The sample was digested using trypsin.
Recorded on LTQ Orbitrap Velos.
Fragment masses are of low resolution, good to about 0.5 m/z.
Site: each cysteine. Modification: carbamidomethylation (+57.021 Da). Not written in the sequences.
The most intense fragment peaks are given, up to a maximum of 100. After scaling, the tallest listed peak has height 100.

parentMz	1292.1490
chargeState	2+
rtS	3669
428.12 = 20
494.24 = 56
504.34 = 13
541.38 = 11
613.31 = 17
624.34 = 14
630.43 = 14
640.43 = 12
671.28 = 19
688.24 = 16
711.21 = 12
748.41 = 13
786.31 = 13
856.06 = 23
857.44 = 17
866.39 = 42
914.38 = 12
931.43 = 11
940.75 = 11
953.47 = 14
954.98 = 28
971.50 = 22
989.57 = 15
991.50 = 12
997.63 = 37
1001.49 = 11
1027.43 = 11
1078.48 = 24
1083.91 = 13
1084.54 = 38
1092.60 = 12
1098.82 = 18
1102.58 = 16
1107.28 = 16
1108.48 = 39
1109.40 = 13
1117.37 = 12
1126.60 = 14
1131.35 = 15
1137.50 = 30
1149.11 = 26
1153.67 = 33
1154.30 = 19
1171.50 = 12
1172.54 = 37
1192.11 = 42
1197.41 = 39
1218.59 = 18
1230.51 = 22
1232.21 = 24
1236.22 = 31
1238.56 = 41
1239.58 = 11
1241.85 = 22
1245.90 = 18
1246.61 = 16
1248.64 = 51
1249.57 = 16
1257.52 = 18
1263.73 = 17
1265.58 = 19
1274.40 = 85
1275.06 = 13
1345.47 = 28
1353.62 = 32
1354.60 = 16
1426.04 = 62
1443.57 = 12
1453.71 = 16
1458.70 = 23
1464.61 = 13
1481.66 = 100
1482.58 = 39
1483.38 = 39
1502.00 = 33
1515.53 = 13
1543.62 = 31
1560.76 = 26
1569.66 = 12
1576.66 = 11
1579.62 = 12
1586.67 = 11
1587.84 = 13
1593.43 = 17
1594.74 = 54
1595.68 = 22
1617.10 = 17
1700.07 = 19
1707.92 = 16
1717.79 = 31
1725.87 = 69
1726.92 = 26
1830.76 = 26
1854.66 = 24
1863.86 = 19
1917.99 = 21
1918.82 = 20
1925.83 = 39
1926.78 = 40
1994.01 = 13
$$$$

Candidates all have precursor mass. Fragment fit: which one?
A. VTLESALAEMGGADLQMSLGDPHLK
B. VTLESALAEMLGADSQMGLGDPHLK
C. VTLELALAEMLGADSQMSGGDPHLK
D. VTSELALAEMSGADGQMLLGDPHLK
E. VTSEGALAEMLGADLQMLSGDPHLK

Selected: E, VTSEGALAEMLGADLQMLSGDPHLK. Per candidate, the matched b and y ions number 17 for A, 8 for B, 5 for C, 8 for D and 21 for E.

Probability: 99%
Fragment matches:
* 1481.66 = y14
* 1725.87 = y16
* 494.24 = y4
* 1594.74 = y15
* 1192.11 = y23^2
* 866.39 = y8
* 1238.56 = y11
* 1926.78 = y18 M+1
* 1482.58 = y14 M+1
* 1925.83 = y18
* 1108.48 = y10-NH3
* 1084.54 = b11-H2O or y21^2
* 997.63 = y9
* 1353.62 = y12
* 1717.79 = b17
* 1345.47 = b14
* 1726.92 = y16 M+1
* 1830.76 = b18
* 1458.70 = b15
* 1230.51 = b13
* 1595.68 = y15 M+1
* 1917.99 = b19
* 1918.82 = b19 M+1
* 1102.58 = b11
* 1354.60 = y12 M+1
* 1109.40 = y10-NH3 M+1
* 1464.61 = y14-NH3
* 1587.84 = b16 M+1
* 711.21 = b8-H2O
* 1569.66 = b16-NH3
* 1586.67 = b16
* 1239.58 = y11 M+1